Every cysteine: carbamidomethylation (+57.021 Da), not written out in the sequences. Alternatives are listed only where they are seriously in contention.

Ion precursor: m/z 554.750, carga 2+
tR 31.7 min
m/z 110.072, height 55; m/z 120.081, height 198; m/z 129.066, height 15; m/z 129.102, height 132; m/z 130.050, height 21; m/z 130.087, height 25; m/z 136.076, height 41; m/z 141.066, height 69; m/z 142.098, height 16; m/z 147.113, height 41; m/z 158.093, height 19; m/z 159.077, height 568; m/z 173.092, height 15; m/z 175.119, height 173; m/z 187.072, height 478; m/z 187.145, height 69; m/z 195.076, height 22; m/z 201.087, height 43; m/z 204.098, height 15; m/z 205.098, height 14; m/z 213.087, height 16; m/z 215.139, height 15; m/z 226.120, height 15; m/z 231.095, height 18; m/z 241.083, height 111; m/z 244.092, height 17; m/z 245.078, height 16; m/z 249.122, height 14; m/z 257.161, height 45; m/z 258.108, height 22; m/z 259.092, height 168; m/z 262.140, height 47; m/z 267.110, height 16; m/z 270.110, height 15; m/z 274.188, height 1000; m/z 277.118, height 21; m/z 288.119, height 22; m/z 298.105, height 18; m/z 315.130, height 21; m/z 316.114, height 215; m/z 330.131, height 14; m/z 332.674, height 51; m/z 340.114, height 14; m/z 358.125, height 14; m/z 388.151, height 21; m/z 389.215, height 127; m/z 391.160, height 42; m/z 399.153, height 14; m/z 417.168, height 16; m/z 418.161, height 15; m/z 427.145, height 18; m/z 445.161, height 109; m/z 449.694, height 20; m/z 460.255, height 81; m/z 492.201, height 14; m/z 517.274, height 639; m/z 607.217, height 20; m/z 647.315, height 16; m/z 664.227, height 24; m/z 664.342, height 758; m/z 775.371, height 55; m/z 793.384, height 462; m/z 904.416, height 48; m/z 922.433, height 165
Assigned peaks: 274.188 -> y2 | 664.342 -> y6 | 517.274 -> y5 | 159.077 -> a2 | 187.072 -> b2 | 793.384 -> y7 | 316.114 -> b3 | 120.081 -> imm. F | 175.119 -> y1 | 259.092 -> internal-Q(deam)E | 922.433 -> y8 | 389.215 -> y3 | 241.083 -> internal-Q(deam)E-H2O | 445.161 -> b4 | 460.255 -> y4 | 775.371 -> y7-H2O | 332.674 -> y6(2+) | 904.416 -> y8-H2O | 257.161 -> y2-NH3 | 201.087 -> internal-AQ(deam) | 391.160 -> internal-FGAD | 288.119 -> a3 | 277.118 -> internal-EF | 158.093 -> y1-NH3 | 427.145 -> b4-H2O | 298.105 -> b3-H2O | 244.092 -> internal-GAD | 647.315 -> y6-NH3 | 173.092 -> internal-AQ(deam)-CO | 129.066 -> internal-GA | 205.098 -> internal-FG | 249.122 -> internal-EF-CO | 330.131 -> internal-AQ(deam)E
Interpretation: DAQ(deam)EFGADVR
Certainty: 0.99
Chemical formula: C46H69N13O19
Calculated monoisotopic mass: 1107.4833 Da
Backbone bonds with an ion: 8 of 9
Protein's organism: Homo sapiens
Residues the ladder does not order: D1-A2

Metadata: The origin of the sample is Homo sapiens. The peptides come from proteins digested with trypsin. Tandem mass spectra were obtained by HCD.